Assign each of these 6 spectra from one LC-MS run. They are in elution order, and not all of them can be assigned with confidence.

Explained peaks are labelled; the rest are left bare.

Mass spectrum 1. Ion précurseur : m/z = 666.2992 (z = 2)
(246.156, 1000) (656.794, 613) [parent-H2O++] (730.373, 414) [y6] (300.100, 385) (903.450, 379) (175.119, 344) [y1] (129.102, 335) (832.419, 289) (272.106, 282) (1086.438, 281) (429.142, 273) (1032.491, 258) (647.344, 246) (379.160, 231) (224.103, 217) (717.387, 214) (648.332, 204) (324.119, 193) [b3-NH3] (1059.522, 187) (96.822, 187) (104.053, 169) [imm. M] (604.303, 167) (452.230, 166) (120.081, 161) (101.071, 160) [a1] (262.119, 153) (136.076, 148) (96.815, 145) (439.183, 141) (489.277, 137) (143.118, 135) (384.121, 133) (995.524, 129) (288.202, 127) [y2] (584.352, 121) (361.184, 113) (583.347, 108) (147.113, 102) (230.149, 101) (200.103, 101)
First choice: QPDMEPDTEIR as its M+1 isotope - uncertain
Measured neutral mass: 1330.584 Da (M+1 peak)

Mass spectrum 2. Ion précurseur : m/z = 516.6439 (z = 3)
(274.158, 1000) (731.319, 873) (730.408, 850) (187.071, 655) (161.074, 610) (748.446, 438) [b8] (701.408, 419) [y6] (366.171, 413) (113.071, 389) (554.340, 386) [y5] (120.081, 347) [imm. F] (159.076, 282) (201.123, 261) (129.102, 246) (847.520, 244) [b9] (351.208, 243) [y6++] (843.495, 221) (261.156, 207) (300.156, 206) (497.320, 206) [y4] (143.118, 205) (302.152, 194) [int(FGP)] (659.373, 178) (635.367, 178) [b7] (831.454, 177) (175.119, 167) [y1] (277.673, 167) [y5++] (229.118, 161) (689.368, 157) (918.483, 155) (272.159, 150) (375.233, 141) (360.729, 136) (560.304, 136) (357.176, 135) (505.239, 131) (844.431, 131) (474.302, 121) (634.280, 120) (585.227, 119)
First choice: PLRPGGGIVFGPKPR - probable
Monoisotopic mass: 1546.9096 Da
Measured neutral mass: 1546.910 Da
Specificity: one end was not made by the enzyme

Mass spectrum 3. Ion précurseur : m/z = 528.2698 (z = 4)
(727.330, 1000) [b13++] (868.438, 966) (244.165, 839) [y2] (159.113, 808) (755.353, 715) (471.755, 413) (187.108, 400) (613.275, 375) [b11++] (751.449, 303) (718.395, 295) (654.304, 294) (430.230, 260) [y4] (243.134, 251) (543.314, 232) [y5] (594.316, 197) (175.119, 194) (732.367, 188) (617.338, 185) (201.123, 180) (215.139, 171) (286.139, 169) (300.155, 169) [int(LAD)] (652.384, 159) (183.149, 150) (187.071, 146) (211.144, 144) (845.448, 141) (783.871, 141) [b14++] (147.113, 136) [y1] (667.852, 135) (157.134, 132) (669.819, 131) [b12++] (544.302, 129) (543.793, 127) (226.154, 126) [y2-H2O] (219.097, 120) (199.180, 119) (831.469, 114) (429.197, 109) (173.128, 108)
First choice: GTTAHEDRDLELDLLADPK as its M+1 isotope - probable
Monoisotopic mass: 2108.0386 Da
Measured neutral mass: 2109.050 Da (M+1 peak)

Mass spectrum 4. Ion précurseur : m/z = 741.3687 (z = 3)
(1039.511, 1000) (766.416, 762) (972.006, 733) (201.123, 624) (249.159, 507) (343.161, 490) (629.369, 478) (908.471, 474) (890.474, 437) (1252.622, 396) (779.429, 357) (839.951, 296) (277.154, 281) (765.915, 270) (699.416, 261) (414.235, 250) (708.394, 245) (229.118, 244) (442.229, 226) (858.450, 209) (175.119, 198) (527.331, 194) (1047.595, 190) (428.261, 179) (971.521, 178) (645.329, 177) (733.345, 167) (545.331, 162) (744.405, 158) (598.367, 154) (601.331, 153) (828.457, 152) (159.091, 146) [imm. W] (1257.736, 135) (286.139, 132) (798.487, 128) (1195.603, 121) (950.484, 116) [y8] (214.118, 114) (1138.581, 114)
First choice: QQQLLGDSWSQEFDGELIK as its M+1 isotope - uncertain
Measured neutral mass: 2221.084 Da (M+1 peak)

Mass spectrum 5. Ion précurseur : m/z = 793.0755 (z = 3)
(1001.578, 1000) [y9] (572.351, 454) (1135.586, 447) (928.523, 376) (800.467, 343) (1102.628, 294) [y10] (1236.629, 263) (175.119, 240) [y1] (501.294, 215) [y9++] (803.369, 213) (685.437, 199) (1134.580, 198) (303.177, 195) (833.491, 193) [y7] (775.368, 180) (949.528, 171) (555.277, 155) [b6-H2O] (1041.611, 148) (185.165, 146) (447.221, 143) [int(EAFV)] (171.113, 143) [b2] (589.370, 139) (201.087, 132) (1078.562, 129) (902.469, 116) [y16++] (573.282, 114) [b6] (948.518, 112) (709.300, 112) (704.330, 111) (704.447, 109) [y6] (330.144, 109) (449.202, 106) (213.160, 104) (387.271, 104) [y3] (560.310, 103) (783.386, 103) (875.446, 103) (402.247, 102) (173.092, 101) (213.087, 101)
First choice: GLETATPDTM(ox)QLTPAEAFVLVR as its M+1 isotope - probable
Monoisotopic mass: 2375.2043 Da
Measured neutral mass: 2376.205 Da (M+1 peak)

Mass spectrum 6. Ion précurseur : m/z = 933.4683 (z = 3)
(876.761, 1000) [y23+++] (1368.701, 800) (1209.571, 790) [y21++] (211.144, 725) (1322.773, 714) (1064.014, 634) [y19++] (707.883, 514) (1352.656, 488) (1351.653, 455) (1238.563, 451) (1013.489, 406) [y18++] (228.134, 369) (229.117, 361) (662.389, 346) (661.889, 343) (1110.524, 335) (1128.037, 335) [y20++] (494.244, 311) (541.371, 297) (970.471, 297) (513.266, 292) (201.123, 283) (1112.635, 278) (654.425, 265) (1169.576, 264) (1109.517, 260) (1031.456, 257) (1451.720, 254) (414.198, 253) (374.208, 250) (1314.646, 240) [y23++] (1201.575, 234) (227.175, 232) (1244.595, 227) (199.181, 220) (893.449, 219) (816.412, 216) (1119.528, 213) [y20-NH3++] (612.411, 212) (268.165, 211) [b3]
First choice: AVPIYQTSSYVFNDAEH(cam)GANLFGLK - outside chance; else AVPIYQTSSYVFNDAE(cam)HGANLFGLK - outside chance; else AVPIYQTSSYVFND(cam)AEHGANLFGLK - outside chance
The peaks do not settle the modification site.
Measured neutral mass: 2797.383 Da

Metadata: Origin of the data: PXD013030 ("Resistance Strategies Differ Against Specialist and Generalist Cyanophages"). The sample: organism: Synechococcus; treatment: cyanophage infection. Digest: trypsin. Acquired on Q Exactive with HCD.